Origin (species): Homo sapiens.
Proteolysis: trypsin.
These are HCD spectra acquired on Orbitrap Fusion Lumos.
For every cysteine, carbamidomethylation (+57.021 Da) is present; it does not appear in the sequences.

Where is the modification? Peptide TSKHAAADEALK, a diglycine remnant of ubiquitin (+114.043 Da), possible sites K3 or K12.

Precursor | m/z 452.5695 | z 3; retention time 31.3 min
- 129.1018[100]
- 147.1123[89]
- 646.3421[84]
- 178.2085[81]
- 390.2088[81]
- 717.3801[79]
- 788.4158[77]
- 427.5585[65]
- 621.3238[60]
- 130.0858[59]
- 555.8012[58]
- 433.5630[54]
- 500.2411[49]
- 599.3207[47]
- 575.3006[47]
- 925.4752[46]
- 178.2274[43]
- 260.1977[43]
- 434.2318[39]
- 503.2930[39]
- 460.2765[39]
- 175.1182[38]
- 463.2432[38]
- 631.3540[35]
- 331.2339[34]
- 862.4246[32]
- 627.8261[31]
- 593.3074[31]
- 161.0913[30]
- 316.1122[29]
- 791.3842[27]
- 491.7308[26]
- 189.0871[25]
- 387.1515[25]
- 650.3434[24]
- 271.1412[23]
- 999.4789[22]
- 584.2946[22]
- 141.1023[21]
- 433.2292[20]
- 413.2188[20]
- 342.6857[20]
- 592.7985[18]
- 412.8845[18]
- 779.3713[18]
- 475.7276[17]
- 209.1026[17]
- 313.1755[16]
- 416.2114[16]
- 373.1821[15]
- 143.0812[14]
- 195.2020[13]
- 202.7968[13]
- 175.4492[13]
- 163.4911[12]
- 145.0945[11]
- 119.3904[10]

What is seen for y1 at 147.1123, y6 at 646.3421 and y7 at 717.3801 fits K3 and does not fit K12. Result: site K3, TSK(+114.04)HAAADEALK.

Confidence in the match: 0.99
Annotated peaks: y1 (147.1123), y2 (260.1977), y3 (331.2339), y4 (460.2765), y5 (575.3006), y6 (646.3421), y7 (717.3801), y8 (788.4158), y9 (925.4752), y9^2+ (463.2432), y11^2+ (627.8261), b2 (189.0871), y1-18 (129.1018), y1-17 (130.0858), b3-18 (413.2188), a2 (161.0913), internal-ADE (316.1122), internal-AADE (387.1515)